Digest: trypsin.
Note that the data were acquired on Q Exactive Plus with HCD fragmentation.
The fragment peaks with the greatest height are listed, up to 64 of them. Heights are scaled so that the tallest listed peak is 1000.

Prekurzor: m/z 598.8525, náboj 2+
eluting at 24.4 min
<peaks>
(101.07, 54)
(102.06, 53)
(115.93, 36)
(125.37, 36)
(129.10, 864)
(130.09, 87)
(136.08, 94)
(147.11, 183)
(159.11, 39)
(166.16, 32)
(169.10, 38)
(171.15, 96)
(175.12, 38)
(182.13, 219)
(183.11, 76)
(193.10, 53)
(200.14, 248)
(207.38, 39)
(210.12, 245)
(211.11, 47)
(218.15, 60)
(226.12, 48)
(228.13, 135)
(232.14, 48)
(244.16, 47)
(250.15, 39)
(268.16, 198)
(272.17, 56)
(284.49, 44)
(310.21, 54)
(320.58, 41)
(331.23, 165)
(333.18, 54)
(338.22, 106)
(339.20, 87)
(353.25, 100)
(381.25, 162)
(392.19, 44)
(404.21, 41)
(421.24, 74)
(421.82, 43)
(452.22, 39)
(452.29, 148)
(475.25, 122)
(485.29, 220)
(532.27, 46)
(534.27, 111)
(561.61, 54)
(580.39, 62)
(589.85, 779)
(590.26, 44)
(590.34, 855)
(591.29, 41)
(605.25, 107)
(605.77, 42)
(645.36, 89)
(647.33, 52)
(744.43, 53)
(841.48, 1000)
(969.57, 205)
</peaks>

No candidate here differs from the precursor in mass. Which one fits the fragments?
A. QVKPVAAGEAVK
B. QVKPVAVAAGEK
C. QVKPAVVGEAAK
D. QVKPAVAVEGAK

B; QVKPVAVAAGEK.

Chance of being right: 0.99
Matched peaks: [(147.11, "y1"), (333.18, "y3"), (404.21, "y4"), (475.25, "y5"), (645.36, "y7"), (744.43, "y8"), (841.48, "y9"), (421.24, "y9²⁺"), (969.57, "y10"), (485.29, "y10²⁺"), (228.13, "b2"), (129.10, "y1-H2O"), (130.09, "y1-NH3"), (210.12, "b2-H2O"), (211.11, "b2-NH3"), (338.22, "b3-H2O"), (339.20, "b3-NH3"), (101.07, "a1"), (200.14, "a2"), (589.85, "p-H2O²⁺"), (590.34, "p-NH3²⁺"), (268.16, "internal PVA"), (102.06, "E immonium")]